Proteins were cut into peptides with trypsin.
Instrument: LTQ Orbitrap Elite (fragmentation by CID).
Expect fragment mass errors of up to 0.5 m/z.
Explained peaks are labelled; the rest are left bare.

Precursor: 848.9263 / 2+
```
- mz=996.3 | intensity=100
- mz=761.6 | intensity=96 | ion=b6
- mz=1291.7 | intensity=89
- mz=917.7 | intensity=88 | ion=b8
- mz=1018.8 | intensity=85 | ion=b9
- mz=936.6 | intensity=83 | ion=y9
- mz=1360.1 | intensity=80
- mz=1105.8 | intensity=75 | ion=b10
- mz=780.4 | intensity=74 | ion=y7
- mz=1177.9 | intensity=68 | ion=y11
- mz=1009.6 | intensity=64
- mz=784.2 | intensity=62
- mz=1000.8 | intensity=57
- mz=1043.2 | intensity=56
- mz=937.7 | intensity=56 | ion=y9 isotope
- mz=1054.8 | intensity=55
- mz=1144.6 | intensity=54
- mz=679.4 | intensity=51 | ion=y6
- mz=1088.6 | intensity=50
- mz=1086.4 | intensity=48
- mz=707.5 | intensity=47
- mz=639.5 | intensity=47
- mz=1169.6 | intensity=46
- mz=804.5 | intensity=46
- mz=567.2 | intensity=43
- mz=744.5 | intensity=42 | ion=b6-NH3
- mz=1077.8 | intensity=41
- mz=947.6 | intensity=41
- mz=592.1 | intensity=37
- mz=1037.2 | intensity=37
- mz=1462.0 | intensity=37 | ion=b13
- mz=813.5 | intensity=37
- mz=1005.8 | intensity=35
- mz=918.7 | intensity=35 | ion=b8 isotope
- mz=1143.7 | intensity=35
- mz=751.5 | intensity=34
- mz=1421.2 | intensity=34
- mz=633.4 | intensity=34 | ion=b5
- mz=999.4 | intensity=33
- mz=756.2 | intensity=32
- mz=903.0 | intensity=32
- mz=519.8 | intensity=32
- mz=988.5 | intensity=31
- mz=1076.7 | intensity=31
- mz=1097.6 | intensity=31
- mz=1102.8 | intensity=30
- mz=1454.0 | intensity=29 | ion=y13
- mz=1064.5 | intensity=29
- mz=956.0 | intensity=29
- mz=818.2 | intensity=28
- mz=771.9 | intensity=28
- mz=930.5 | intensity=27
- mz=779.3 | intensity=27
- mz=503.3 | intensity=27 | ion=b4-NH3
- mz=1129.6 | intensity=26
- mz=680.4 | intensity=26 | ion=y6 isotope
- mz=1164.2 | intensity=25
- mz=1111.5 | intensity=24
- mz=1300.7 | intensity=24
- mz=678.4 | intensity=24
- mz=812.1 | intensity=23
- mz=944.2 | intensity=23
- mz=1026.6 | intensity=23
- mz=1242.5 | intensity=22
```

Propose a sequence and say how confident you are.
DKYILQGVTSWGLGC[Carbamidomethyl]
Confidence: almost certain

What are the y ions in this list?
y6, y7, y9, y11 and y13.